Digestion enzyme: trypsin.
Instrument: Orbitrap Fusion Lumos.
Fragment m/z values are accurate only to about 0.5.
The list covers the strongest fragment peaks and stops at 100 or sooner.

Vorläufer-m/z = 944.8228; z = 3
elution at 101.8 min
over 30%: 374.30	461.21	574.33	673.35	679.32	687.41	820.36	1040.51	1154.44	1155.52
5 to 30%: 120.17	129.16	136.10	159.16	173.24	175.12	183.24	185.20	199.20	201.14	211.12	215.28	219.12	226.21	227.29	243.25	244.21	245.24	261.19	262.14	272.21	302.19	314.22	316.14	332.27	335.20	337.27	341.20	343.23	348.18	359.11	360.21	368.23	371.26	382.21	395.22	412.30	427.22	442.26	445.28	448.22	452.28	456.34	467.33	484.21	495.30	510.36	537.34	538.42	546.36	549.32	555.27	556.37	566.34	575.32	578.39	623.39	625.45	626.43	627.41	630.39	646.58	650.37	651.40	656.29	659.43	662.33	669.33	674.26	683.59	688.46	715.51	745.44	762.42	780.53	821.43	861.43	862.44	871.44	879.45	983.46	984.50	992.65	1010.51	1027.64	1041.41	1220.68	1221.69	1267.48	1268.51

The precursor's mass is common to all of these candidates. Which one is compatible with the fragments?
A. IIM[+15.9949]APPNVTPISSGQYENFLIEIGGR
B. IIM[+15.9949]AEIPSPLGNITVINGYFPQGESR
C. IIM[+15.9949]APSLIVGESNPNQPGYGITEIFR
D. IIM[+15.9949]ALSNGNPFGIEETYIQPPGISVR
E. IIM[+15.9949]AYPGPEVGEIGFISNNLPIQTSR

Best fit: B
b and y ion matches: 9 for A, 17 for B, 4 for C, 8 for D and 8 for E.

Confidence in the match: confident
Ions assigned:
175.12  y1
262.14  y2
448.22  y4
673.35  y6
820.36  y7
983.46  y8
1040.51  y9
1154.44  y10
227.29  b2
374.30  b3
445.28  b4
574.33  b5
687.41  b6
871.44  b8
683.59  b13 2+
656.29  y6-NH3
427.22  b4-H2O
199.20  a2
546.36  a5
659.43  a6
120.17  Imm-F
136.10  Imm-Y
575.32  b5 13C
674.26  y6 13C
688.46  b6 13C
821.43  y7 13C
984.50  y8 13C
1041.41  y9 13C